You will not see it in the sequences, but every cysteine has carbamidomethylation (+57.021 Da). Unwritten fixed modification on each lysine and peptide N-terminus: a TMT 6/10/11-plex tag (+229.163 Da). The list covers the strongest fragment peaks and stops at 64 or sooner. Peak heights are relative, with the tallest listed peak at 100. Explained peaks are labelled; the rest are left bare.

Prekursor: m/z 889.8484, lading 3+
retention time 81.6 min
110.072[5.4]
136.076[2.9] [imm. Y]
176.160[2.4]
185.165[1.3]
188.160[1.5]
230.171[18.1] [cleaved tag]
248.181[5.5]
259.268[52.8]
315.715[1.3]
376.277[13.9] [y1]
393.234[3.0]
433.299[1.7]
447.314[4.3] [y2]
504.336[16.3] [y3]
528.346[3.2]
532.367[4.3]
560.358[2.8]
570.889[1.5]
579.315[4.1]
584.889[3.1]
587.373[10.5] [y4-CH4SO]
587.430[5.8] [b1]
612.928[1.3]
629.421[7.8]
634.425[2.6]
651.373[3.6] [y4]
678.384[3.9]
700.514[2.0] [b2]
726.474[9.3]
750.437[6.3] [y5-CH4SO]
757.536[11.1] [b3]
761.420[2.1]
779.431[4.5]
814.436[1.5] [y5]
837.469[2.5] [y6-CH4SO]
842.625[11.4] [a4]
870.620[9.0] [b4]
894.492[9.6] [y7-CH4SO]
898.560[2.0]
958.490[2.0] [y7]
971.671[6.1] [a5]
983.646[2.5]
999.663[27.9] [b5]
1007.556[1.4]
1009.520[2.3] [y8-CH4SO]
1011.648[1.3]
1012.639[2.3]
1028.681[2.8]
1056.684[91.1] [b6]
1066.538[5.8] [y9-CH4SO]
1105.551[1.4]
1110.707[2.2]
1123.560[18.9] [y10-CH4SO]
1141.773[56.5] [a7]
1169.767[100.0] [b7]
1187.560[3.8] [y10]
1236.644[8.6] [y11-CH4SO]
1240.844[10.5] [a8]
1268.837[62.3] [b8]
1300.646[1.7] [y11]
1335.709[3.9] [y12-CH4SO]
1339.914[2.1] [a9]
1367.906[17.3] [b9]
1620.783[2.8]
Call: KLGIEGLVVIGGDGSYM[Oxidation]GAK
Certainty: confident, 99%
Modifications: oxidation on M17
Chemical formula: C111[13C]12H206N25[15N]3O34S
Theoretical neutral mass: 2666.5286 Da
Matched intensity: 79%
Protein's organism: Bacillus subtilis
Residues whose order the peaks leave open: G11-D13, G14-S15

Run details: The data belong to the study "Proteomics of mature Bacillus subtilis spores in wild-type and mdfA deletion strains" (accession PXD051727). Sample from Bacillus subtilis PY79. Recorded for this sample: strain: PY79; material: mature spores; extract: high pH reversed-phase peptide fraction; fraction: 6. Proteolysis: trypsin. The instrument used was Orbitrap Fusion.